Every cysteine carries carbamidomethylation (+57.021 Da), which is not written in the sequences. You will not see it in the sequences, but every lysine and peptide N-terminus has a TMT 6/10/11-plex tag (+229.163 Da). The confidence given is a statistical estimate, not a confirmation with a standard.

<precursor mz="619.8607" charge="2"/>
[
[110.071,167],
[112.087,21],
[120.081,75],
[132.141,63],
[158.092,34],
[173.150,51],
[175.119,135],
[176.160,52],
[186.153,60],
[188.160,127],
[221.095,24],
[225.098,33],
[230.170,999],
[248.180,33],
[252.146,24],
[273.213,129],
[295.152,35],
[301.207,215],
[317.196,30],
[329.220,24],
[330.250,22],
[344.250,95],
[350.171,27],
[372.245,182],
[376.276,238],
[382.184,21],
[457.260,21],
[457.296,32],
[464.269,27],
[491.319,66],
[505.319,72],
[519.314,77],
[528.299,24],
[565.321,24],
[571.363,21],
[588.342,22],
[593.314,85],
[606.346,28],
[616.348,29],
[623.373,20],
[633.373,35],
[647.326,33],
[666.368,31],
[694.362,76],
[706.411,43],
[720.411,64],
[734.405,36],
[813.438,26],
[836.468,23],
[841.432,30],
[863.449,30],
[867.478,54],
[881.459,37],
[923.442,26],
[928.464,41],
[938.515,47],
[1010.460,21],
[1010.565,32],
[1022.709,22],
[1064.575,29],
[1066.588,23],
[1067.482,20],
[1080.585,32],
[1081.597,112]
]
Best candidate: AAFSQEK (confidence 99%)
Modifications: only the fixed ones | Backbone bonds with an ion: 6 of 6 | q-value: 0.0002 | Organism: Homo sapiens | Order not fixed by the main ion series: none
Identified fragments:
immonium F	120.081
tag ion	230.170
a1	273.213
b1	301.207
a2	344.250
b2	372.245
y1	376.276
a3	491.319
y2	505.319
b3	519.314
b4	606.346
y3-NH3	616.348
y3	633.373
a5	706.411
y4	720.411
b5	734.405
b6	863.449
y5	867.478
y6	938.515

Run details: The material is from Homo sapiens. Recorded for this sample: material: secretome (cell culture supernatant). Proteolysis: trypsin. The spectra were recorded on Q Exactive.